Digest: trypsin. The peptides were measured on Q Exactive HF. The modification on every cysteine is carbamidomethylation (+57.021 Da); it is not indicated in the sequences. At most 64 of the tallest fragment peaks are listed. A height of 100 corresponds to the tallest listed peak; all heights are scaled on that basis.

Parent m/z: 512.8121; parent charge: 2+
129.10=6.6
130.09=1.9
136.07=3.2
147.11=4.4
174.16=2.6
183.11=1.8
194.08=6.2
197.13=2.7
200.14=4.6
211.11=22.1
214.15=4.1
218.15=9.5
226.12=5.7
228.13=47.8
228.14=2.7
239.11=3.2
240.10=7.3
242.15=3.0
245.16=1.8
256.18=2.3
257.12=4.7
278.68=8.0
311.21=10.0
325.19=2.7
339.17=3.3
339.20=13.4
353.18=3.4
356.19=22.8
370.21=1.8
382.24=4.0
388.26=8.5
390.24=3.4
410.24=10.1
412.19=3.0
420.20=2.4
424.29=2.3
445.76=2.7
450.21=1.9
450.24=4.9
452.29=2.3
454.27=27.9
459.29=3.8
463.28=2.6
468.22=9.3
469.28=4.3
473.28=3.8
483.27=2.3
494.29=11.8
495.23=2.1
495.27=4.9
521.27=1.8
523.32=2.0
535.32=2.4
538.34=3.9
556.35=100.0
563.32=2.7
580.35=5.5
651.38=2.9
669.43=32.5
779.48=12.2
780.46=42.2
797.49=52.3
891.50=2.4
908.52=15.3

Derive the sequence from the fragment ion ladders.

The uncharged mass of the precursor at m/z 512.8121 (2+) is 1023.610 Da.

In the y series, reading runs from the C-terminus and begins at water plus a proton (19.018):
y1 147.11: +128.09 = K
y2 218.15: +71.04 = A
y4 388.26: +170.11 = a gap consistent with A + V, or G + L/I
y5 459.29: +71.03 = A
y6 556.35: +97.06 = P
y7 669.43: +113.08 = L/I
y8 797.49: +128.06 = Q
Step from the final y ion to the whole peptide (MH+): 227.13 = a gap consistent with A + R, or L/I + N, or Q + V

b ions read from the N-terminal end; the starting point is a proton (1.007):
b2 228.13: +227.12 = a gap consistent with A + R, or L/I + N, or Q + V
b3 356.19: +128.06 = Q
b4 469.28: +113.09 = L/I

That gives (227.12 Da)QLPA(170.11 Da)AK; these steps do not settle the rest. Leu and Ile weigh the same, so both are written L.

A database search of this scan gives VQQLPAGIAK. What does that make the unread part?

Gap 227.12 -> VQ (227.127)
Gap 170.11 -> GI (170.106)
Peptide mass: 1023.608 Da (calculated).

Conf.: almost certain
Fragment assignments: 147.11 [y1], 218.15 [y2], 388.26 [y4], 459.29 [y5], 556.35 [y6], 278.68 [y6²⁺], 669.43 [y7], 797.49 [y8], 463.28 [y9²⁺], 228.13 [b2], 356.19 [b3], 469.28 [b4], 129.10 [y1-H2O], 130.09 [y1-NH3], 780.46 [y8-NH3], 908.52 [y9-NH3], 211.11 [b2-NH3], 339.17 [b3-NH3], 200.14 [a2], 214.15 [int. QL-CO], 226.12 [int. PAG], 242.15 [int. QL], 257.12 [int. QQ], 339.20 [int. QLP], 370.21 [int. QQL], 410.24 [int. QLPA]